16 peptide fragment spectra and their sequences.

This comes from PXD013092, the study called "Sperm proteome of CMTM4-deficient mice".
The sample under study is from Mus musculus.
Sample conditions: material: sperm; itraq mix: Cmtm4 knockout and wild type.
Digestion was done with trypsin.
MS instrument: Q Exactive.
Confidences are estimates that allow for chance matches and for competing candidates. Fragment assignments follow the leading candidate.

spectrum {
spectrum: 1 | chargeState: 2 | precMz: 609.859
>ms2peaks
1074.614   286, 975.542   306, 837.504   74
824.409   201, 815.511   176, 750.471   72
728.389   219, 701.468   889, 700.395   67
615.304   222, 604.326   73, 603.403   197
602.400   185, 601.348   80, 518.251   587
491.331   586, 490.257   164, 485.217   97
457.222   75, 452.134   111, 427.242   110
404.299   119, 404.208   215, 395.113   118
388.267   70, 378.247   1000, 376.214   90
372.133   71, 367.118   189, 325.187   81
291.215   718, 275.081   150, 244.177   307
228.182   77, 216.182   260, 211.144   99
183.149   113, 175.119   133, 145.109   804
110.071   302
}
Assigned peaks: 145.109 -> tag ion, 183.149 -> int(PI-CO), 211.144 -> int(PI), 216.182 -> a_1, 244.177 -> b_1, 275.081 -> int(C(cam)N), 291.215 -> y_1, 325.187 -> int(NPI), 372.133 -> int(C(cam)NP), 376.214 -> a_2, 378.247 -> y_2, 404.208 -> b_2, 485.217 -> int(C(cam)NPI), 490.257 -> a_3, 491.331 -> y_3, 518.251 -> b_3, 601.348 -> precursor-NH3++, 615.304 -> b_4, 700.395 -> a_5, 701.468 -> y_5, 728.389 -> b_5, 815.511 -> y_6, 975.542 -> y_7
Proposed sequence: (itraq4)-VC(cam)NPIISK(itraq4) [near certain]
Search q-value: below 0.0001; Residues the ladder does not order: none

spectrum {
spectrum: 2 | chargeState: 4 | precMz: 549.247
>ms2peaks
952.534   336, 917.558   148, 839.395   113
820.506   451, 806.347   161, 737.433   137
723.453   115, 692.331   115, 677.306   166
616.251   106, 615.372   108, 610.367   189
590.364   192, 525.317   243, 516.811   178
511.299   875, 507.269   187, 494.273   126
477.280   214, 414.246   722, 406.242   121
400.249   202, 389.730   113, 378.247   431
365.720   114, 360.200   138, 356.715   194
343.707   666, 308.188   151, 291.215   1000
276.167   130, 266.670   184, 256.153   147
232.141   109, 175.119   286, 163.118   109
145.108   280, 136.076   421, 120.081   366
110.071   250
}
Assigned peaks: 110.071 -> Imm-H, 120.081 -> Imm-F, 136.076 -> Imm-Y, 145.108 -> tag ion, 291.215 -> y_1, 378.247 -> y_2, 525.317 -> y_3, 616.251 -> b_9++, 677.306 -> b_5, 806.347 -> b_6
Proposed sequence: (itraq4)-GC(cam)LSDEHC(cam)QSSTYFSK(itraq4) [very likely]
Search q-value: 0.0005; Residues the ladder does not order: G1-D5, H7-Q9, S10-Y13

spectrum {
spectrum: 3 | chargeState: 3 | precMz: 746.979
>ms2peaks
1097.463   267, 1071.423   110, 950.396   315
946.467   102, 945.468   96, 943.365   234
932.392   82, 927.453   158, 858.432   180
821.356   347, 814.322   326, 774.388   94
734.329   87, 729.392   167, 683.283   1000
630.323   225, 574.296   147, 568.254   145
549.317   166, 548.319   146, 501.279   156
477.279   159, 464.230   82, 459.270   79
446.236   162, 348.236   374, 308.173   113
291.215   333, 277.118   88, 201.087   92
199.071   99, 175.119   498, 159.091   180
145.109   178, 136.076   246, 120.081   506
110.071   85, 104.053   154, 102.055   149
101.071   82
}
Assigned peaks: 101.071 -> Imm-Q, 102.055 -> Imm-E, 104.053 -> Imm-M, 120.081 -> Imm-F, 136.076 -> Imm-Y, 145.109 -> tag ion, 175.119 -> y_1, 201.087 -> int(AE), 277.118 -> int(FE), 308.173 -> b_1, 446.236 -> y_4, 568.254 -> b_3, 574.296 -> y_5, 683.283 -> b_4, 734.329 -> y_6, 814.322 -> b_5, 821.356 -> y_7, 932.392 -> y_8-H2O, 943.365 -> b_6, 950.396 -> y_8, 1071.423 -> b_7, 1097.463 -> y_9
Proposed sequence: (itraq4)-YMEDMEQAFESC(cam)QAAER [near certain]
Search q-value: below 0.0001; Residues the ladder does not order: M2-E3, A14-E16

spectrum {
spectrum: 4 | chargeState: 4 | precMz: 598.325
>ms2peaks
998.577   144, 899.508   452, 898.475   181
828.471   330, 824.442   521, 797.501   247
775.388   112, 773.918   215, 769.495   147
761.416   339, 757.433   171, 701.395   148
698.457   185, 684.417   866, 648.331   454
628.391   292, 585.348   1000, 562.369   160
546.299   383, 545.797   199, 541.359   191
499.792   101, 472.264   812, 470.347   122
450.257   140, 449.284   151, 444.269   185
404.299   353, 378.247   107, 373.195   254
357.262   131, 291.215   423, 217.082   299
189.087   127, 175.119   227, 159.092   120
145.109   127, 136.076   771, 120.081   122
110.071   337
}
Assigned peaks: 110.071 -> Imm-H, 136.076 -> Imm-Y, 145.109 -> tag ion, 189.087 -> int(SE-CO), 217.082 -> int(SE), 291.215 -> y_1, 373.195 -> b_2, 404.299 -> y_2, 444.269 -> a_3, 450.257 -> y_7++, 472.264 -> b_3, 499.792 -> y_8++, 541.359 -> y_3, 585.348 -> b_4, 628.391 -> y_4, 684.417 -> b_5, 757.433 -> y_5, 797.501 -> b_6, 828.471 -> y_6, 899.508 -> y_7, 998.577 -> y_8
Proposed sequence: (itraq4)-NNVLVLYSESEVAAESHLK(itraq4) [near certain]
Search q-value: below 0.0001; Residues the ladder does not order: N1-N2, Y7-E11

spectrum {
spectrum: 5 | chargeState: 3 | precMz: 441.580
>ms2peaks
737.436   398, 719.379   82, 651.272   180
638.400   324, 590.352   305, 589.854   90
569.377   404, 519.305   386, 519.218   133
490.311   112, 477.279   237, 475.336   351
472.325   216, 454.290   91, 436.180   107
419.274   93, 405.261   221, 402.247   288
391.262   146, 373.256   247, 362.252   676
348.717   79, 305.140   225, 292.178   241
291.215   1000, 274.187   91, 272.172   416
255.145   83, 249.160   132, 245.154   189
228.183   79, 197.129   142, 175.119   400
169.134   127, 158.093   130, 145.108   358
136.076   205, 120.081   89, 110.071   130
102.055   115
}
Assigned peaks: 102.055 -> Imm-E, 120.081 -> Imm-F, 145.108 -> tag ion, 274.187 -> y_1-NH3, 291.215 -> y_1, 292.178 -> b_1, 402.247 -> y_2-NH3, 405.261 -> b_2, 419.274 -> y_2, 490.311 -> y_3, 519.305 -> b_3, 719.379 -> b_5
Proposed sequence: (itraq4)-FLNAENAQK(itraq4) [near certain]
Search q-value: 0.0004; Residues the ladder does not order: A4-E5

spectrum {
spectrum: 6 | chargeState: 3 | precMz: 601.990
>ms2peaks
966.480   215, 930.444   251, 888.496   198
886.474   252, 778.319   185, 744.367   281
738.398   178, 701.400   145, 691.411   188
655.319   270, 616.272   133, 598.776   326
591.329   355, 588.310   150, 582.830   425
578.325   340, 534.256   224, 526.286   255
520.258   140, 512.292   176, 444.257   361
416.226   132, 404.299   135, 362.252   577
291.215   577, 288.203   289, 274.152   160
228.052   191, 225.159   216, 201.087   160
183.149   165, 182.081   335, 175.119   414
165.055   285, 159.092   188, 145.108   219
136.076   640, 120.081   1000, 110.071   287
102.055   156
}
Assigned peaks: 102.055 -> Imm-E, 120.081 -> Imm-F, 145.108 -> tag ion, 274.152 -> b_1, 291.215 -> y_1, 362.252 -> y_2, 444.257 -> b_3, 578.325 -> y_4, 591.329 -> b_4, 691.411 -> y_5, 738.398 -> b_5, 966.480 -> b_7
Proposed sequence: (itraq4)-EVAFFNNFLTDAK(itraq4) [near certain]
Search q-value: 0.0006; Residues the ladder does not order: V2-A3, T10-D11

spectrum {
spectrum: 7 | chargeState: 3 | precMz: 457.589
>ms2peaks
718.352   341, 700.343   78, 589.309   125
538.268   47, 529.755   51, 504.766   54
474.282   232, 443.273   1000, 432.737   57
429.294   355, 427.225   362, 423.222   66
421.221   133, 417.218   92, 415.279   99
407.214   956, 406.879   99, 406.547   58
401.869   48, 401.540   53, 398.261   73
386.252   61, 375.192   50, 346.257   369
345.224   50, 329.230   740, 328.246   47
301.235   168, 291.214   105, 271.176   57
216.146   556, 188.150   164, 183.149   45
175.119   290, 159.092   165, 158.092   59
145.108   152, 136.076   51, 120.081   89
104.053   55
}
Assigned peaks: 145.108 -> tag ion, 158.092 -> y_1-NH3, 159.092 -> Imm-W, 175.119 -> y_1, 188.150 -> a_1, 216.146 -> b_1, 271.176 -> y_2-NH3, 301.235 -> a_2, 329.230 -> b_2, 407.214 -> y_6-H2O++, 415.279 -> a_3, 443.273 -> b_3, 474.282 -> y_3, 589.309 -> y_4, 700.343 -> y_5-H2O, 718.352 -> y_5
Proposed sequence: (itraq4)-ALNPLEDWLR [near certain]
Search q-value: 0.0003; Residues the ladder does not order: P4-L5, W8-L9

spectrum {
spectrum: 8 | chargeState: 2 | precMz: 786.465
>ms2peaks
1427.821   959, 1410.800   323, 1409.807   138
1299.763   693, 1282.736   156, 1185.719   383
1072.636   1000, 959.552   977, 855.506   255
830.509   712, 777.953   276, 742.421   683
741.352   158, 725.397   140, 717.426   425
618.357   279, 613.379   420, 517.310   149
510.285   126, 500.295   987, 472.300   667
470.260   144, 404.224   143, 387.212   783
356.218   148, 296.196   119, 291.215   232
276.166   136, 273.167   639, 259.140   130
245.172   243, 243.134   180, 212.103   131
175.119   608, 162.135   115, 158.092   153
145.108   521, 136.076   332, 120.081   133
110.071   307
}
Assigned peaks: 145.108 -> tag ion, 158.092 -> y_1-NH3, 175.119 -> y_1, 243.134 -> int(LE), 245.172 -> a_1, 259.140 -> y_2-NH3, 273.167 -> b_1, 276.166 -> y_2, 356.218 -> int(LLE), 387.212 -> b_2, 404.224 -> y_3, 470.260 -> int(NLLE), 472.300 -> a_3, 500.295 -> b_3, 517.310 -> y_4, 613.379 -> b_4, 618.357 -> y_5, 717.426 -> y_6, 725.397 -> b_5-NH3, 742.421 -> b_5, 777.953 -> precursor-NH3++, 830.509 -> y_7, 855.506 -> b_6, 959.552 -> y_8, 1072.636 -> y_9, 1185.719 -> y_10, 1282.736 -> y_11-NH3, 1299.763 -> y_11
Proposed sequence: (itraq4)-QNLLEIVTLQTR [near certain]
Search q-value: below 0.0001; Residues the ladder does not order: none

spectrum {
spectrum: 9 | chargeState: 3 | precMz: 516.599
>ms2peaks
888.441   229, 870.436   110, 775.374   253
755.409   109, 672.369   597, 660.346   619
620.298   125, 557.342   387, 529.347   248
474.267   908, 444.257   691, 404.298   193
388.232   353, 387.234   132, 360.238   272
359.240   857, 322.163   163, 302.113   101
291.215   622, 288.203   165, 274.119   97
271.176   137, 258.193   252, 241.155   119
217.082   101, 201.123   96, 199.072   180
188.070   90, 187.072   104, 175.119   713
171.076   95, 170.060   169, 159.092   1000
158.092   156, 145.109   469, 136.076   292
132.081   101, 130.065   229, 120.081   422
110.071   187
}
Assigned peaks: 145.109 -> tag ion, 158.092 -> y_1-NH3, 159.092 -> Imm-W, 175.119 -> y_1, 187.072 -> int(EG), 199.072 -> int(DT-H2O), 217.082 -> int(DT), 258.193 -> b_1, 271.176 -> y_2-NH3, 274.119 -> int(DW-CO), 288.203 -> y_2, 302.113 -> int(DW), 322.163 -> y_5-NH3++, 359.240 -> y_3, 387.234 -> b_2, 444.257 -> b_3, 474.267 -> y_4, 529.347 -> a_4, 557.342 -> b_4, 660.346 -> y_5, 672.369 -> b_5, 755.409 -> b_6-H2O, 775.374 -> y_6, 870.436 -> b_7-H2O, 888.441 -> b_7
Proposed sequence: (itraq4)-LEGLDTDWDALR [near certain]
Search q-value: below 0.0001; Residues the ladder does not order: none

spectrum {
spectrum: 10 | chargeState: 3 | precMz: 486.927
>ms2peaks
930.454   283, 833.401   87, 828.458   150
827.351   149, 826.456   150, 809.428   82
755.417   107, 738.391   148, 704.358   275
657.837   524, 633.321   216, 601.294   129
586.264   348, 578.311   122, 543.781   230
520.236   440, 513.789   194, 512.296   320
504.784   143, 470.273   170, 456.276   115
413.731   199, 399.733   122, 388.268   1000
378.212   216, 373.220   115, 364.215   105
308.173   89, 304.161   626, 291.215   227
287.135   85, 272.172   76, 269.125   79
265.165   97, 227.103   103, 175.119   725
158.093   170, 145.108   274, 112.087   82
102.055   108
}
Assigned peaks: 102.055 -> Imm-E, 112.087 -> Imm-R-NH3, 145.108 -> tag ion, 158.093 -> y_1-NH3, 175.119 -> y_1, 227.103 -> int(PE), 265.165 -> b_3++, 287.135 -> y_2-NH3, 304.161 -> y_2, 373.220 -> b_2, 378.212 -> b_5++, 413.731 -> b_6++, 470.273 -> b_7++, 504.784 -> b_8-H2O++, 512.296 -> b_3-NH3, 513.789 -> b_8++, 520.236 -> y_4, 543.781 -> y_9++, 578.311 -> b_9++, 601.294 -> y_10++, 633.321 -> y_5, 704.358 -> y_6, 738.391 -> b_5-NH3, 755.417 -> b_5, 809.428 -> b_6-NH3, 826.456 -> b_6, 833.401 -> y_7, 930.454 -> y_8
Proposed sequence: (itraq4)-IDRPEAISEER [near certain]
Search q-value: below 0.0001; Residues the ladder does not order: none

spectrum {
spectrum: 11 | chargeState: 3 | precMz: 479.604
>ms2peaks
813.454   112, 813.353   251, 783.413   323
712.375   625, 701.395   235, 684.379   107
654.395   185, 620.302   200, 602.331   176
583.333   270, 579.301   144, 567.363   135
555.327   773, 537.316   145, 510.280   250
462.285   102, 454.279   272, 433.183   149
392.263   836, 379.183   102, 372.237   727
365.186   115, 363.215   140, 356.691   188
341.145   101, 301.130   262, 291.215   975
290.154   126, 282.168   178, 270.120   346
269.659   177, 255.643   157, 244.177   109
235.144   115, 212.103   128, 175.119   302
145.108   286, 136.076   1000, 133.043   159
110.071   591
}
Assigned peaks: 136.076 -> Imm-Y, 145.108 -> tag ion, 212.103 -> int(PN), 244.177 -> b_1, 291.215 -> y_1, 341.145 -> int(PNE), 372.237 -> b_2, 392.263 -> y_2, 537.316 -> y_3-H2O, 555.327 -> y_3, 583.333 -> b_4, 654.395 -> y_4, 684.379 -> a_5, 712.375 -> b_5, 783.413 -> b_6
Proposed sequence: (itraq4)-VQPNEAVYTK(itraq4) [near certain]
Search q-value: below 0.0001; Residues the ladder does not order: P3-N4

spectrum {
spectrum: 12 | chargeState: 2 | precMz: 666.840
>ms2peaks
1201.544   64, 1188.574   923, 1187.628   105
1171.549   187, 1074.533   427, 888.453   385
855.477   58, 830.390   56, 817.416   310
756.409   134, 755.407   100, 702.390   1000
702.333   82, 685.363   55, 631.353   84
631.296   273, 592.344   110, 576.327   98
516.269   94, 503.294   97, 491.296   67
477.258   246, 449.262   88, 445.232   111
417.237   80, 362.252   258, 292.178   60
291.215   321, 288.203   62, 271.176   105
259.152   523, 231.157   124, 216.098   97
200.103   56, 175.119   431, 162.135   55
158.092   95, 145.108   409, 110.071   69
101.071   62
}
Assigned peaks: 101.071 -> Imm-Q, 145.108 -> tag ion, 158.092 -> y_1-NH3, 175.119 -> y_1, 200.103 -> int(AQ), 216.098 -> int(QS), 231.157 -> a_1, 259.152 -> b_1, 271.176 -> y_2-NH3, 288.203 -> y_2, 417.237 -> a_2, 445.232 -> b_2, 503.294 -> y_4, 516.269 -> b_3, 631.296 -> b_4, 631.353 -> y_5, 685.363 -> y_6-NH3, 702.333 -> b_5, 702.390 -> y_6, 817.416 -> y_7, 830.390 -> b_6, 888.453 -> y_8, 1074.533 -> y_9
Proposed sequence: (itraq4)-NWADAQSQLR [near certain]
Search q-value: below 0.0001; Residues the ladder does not order: S7-Q8

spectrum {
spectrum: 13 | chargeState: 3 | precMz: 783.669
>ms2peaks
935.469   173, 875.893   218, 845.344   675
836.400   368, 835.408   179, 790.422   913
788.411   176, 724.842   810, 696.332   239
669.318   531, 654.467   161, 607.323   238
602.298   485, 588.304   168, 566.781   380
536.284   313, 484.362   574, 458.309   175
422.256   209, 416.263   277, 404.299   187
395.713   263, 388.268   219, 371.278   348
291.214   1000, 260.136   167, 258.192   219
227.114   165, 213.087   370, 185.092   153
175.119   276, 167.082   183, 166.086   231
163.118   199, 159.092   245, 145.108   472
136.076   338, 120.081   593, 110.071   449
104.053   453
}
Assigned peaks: 104.053 -> Imm-M, 120.081 -> Imm-F, 145.108 -> tag ion, 166.086 -> y_1, 395.713 -> b_4++, 566.781 -> b_8++, 602.298 -> b_9++, 696.332 -> b_11++, 724.842 -> b_12++, 790.422 -> b_4, 875.893 -> b_16++
Proposed sequence: (itraq4)-EEK(itraq4)DPGMGAMGGMGGGMGGGMF [very likely]
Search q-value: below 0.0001; Residues the ladder does not order: E1-D4, P5-G8, M10-G11, M13-G16, M17-M21

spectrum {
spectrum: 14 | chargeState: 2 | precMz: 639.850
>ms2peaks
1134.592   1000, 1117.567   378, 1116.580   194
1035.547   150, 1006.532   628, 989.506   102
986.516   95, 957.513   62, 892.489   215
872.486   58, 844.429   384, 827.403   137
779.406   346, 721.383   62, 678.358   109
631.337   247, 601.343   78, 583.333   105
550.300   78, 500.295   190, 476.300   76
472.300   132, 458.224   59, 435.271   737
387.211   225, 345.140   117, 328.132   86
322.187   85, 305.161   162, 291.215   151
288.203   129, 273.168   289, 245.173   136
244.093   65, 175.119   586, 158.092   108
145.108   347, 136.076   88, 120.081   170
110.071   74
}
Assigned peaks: 120.081 -> Imm-F, 145.108 -> tag ion, 158.092 -> y_1-NH3, 175.119 -> y_1, 244.093 -> int(QD), 245.173 -> a_1, 273.168 -> b_1, 305.161 -> y_2-NH3, 322.187 -> y_2, 345.140 -> int(TQD), 387.211 -> b_2, 435.271 -> y_3, 458.224 -> int(LTQD), 472.300 -> a_3, 500.295 -> b_3, 550.300 -> y_4, 583.333 -> b_4-H2O, 601.343 -> b_4, 631.337 -> precursor-NH3++, 678.358 -> y_5, 779.406 -> y_6, 827.403 -> b_6-NH3, 844.429 -> b_6, 892.489 -> y_7, 957.513 -> b_7, 989.506 -> y_8-NH3, 1006.532 -> y_8
Proposed sequence: (itraq4)-QNLTQDLFR [near certain]
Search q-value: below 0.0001; Residues the ladder does not order: none

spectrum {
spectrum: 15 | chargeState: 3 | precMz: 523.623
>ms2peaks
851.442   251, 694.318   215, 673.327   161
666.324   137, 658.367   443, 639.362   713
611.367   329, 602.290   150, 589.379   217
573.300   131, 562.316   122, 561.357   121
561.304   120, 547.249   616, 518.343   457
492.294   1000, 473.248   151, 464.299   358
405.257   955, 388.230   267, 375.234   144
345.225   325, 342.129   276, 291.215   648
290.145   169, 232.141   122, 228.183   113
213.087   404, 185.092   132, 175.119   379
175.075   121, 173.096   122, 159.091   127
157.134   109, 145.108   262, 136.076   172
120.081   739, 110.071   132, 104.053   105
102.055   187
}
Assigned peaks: 102.055 -> Imm-E, 120.081 -> Imm-F, 145.108 -> tag ion, 185.092 -> int(PD-CO), 213.087 -> int(PD), 232.141 -> b_1, 291.215 -> y_1, 342.129 -> int(PDE), 345.225 -> b_2, 388.230 -> y_2-NH3, 405.257 -> y_2, 464.299 -> a_3, 492.294 -> b_3, 518.343 -> y_3, 589.379 -> y_4, 611.367 -> a_4, 639.362 -> b_4, 851.442 -> b_6
Proposed sequence: (itraq4)-SLFFPDEAINK(itraq4) [near certain]
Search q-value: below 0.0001; Residues the ladder does not order: P5-D6

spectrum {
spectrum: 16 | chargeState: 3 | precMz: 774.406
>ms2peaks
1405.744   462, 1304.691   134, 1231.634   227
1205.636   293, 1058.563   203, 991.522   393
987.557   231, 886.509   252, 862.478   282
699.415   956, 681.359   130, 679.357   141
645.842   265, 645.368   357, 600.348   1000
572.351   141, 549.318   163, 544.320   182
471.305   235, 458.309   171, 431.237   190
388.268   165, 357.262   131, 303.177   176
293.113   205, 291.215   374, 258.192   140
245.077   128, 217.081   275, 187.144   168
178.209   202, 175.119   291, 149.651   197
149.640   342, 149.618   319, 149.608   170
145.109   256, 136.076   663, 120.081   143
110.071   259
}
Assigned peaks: 136.076 -> Imm-Y, 145.109 -> tag ion, 175.119 -> y_1, 217.081 -> int(DE-CO), 245.077 -> int(DE), 258.192 -> b_1, 293.113 -> int(YE), 303.177 -> y_2, 357.262 -> b_2, 431.237 -> y_3, 471.305 -> b_3, 544.320 -> y_4, 572.351 -> a_4, 600.348 -> b_4, 645.368 -> y_5, 699.415 -> b_5, 862.478 -> b_6, 886.509 -> y_7, 987.557 -> y_8, 991.522 -> b_7, 1231.634 -> y_10
Proposed sequence: (itraq4)-LVNEVYEVDETIQTLQQR [near certain]
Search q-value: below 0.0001; Residues the ladder does not order: D9-E10, I12-Q13